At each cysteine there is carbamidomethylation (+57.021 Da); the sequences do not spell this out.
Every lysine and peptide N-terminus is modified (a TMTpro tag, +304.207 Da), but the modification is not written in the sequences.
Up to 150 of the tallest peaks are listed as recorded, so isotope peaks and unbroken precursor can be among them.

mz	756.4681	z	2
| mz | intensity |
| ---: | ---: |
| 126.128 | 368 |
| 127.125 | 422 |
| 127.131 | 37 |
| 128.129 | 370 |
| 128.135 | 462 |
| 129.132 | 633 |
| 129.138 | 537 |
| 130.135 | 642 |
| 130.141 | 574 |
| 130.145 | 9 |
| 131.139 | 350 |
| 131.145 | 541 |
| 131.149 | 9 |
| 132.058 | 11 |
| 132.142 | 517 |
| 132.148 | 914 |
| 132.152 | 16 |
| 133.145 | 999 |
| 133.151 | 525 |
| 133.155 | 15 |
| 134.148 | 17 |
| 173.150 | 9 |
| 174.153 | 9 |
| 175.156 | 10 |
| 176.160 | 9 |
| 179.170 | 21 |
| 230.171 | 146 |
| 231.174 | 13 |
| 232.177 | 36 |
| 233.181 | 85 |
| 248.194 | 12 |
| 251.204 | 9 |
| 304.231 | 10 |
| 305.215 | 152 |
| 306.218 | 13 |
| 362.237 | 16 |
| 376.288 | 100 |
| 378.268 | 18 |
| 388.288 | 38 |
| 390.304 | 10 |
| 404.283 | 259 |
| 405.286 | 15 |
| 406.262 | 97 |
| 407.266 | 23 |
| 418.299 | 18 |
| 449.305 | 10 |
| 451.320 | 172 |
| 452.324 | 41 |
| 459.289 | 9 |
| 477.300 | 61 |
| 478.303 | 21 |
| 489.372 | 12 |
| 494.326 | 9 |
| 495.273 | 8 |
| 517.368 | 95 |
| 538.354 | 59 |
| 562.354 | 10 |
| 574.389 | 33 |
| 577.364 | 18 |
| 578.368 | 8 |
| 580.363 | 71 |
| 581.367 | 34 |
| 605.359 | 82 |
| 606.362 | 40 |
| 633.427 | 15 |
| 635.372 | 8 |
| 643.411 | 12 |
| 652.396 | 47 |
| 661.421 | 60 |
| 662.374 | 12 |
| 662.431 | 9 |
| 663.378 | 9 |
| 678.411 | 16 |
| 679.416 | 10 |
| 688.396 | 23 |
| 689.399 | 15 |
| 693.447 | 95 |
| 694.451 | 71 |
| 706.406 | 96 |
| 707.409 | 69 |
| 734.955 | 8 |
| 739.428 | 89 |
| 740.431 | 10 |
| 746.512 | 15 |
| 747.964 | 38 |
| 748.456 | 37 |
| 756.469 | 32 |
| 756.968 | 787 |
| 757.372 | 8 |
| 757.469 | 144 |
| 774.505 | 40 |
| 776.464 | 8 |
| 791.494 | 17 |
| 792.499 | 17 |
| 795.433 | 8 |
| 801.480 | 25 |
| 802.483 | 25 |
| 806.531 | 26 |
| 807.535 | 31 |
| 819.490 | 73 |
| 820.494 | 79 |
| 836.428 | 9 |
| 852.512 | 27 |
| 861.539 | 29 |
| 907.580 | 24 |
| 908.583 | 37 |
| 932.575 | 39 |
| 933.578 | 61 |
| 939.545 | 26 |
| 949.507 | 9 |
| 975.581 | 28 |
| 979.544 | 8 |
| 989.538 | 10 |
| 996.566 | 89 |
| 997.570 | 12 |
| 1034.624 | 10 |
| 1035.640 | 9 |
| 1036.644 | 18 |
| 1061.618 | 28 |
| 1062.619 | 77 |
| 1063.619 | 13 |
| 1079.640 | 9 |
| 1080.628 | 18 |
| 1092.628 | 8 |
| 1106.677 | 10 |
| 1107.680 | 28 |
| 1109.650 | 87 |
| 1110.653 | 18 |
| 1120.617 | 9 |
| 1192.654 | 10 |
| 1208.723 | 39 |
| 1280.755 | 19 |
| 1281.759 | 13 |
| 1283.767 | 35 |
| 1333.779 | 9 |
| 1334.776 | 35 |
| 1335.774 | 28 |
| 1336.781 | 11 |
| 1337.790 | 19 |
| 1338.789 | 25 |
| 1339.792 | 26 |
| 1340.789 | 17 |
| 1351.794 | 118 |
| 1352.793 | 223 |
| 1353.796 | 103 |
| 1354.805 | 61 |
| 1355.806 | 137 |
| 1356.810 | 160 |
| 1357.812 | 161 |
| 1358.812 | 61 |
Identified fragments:
  451.320 y1+ +K
  580.363 y2+ +E
  693.447 y3+ +L
  806.531 y4+ +I
  907.580 y5+ +T
  1106.677 y7+ +AQ
  406.262 b1+ +T
  477.300 b2+ +A
  605.359 b3+ +Q
  706.406 b4+ +T
  819.490 b5+ +I
  932.575 b6+ +L
  1061.618 b7+ +E
  562.354 y2-H2O+
  459.289 b2-H2O+
  688.396 b4-H2O+
  801.480 b5-H2O+
  378.268 a1+
  449.305 a2+
  577.364 a3+
  678.411 a4+
  791.494 a5+
  756.469 precursor++
  305.215 intact tag
  126.128 reporter ion
  127.125 reporter ion
  127.131 reporter ion
  128.129 reporter ion
  128.135 reporter ion
  129.132 reporter ion
  129.138 reporter ion
  130.135 reporter ion
  130.141 reporter ion
  130.145 reporter ion
  131.139 reporter ion
  131.145 reporter ion
  131.149 reporter ion
  132.142 reporter ion
  132.148 reporter ion
  132.152 reporter ion
  133.145 reporter ion
  133.151 reporter ion
  133.155 reporter ion
  134.148 reporter ion
  306.218 intact tag iso1
  407.266 b1+ iso1
  452.324 y1+ iso1
  478.303 b2+ iso1
  578.368 a3+ iso1
  581.367 y2+ iso1
  606.362 b3+ iso1
  679.416 a4+ iso1
  689.399 b4-H2O+ iso1
  694.451 y3+ iso1
  707.409 b4+ iso1
  792.499 a5+ iso1
  802.483 b5-H2O+ iso1
What it could be:
1. TAQTILEK (confidence 99%)
Modified residues: only the fixed ones
Theoretical neutral mass: 1510.9216 Da
Precursor mass error: +0.0 ppm
Bonds covered: 7 of 7
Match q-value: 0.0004
From protein: Ribonuclease H2 subunit A (RNASEH2A, O75792)
Location: 240-247
Organism: Homo sapiens
Residues the ladder does not order: none
Likely co-fragmented peptide: VIGSLSNSK/2 at m/z 756.97, with b2+ 517.368, y2+ 538.354, b3+ 574.389, y3+ 652.396, b4+ 661.421, y4+ 739.428, b5+ 774.505, y5+ 852.512, b6+ 861.539, y6+ 939.545, b7+ 975.581, y7+ 996.566, b8+ 1062.619, y8+ 1109.650

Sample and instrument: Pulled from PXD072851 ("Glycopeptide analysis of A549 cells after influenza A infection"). Enzymatic digestion was performed using trypsin. MS/MS fragmentation: HCD.